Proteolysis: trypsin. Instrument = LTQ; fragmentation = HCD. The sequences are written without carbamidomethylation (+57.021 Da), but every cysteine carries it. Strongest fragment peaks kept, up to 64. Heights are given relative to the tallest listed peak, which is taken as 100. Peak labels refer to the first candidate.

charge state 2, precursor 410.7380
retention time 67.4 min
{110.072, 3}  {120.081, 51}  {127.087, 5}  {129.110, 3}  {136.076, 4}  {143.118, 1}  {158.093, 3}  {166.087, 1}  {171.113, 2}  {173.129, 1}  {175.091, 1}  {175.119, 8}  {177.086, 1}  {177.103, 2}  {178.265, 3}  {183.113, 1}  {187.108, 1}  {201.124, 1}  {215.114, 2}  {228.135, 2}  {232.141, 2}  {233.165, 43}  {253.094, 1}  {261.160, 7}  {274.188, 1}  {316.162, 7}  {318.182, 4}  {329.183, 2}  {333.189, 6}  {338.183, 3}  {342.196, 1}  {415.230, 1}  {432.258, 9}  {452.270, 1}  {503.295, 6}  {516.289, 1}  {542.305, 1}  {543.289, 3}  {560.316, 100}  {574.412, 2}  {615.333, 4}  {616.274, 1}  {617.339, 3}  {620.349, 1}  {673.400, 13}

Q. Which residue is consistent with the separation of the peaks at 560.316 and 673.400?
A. A difference of 113.084 is observed; it matches leucine or isoleucine (L/I), residue mass 113.084.

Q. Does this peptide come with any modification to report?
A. No, none to report.

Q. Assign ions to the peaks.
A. 175.12 y1 | 232.14 y2 | 333.19 y3 | 432.26 y4 | 503.30 y5 | 560.32 y6 | 673.40 y7 | 261.16 b2 | 318.18 b3 | 158.09 y1-17 | 215.11 y2-17 | 316.16 y3-17 | 415.23 y4-17 | 542.31 y6-18 | 543.29 y6-17 | 233.17 a2 | 143.12 int LG-28 | 171.11 int LG | 173.13 int VT-28 | 183.11 int VT-18 | 201.12 int VT | 228.14 int GAV | 329.18 int GAVT | 120.08 F immonium

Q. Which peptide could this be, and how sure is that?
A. FLGAVTGR [firm]

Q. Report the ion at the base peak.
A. The peak at m/z 560.316 is y6: the last 6 residues (GAVTGR), charge 1+.

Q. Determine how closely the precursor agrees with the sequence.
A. +1.4 ppm, based on a calculated m/z of 410.7374.

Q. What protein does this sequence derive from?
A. Dihydropteroate synthase (folP, Q2K7S0), residues 239 to 246.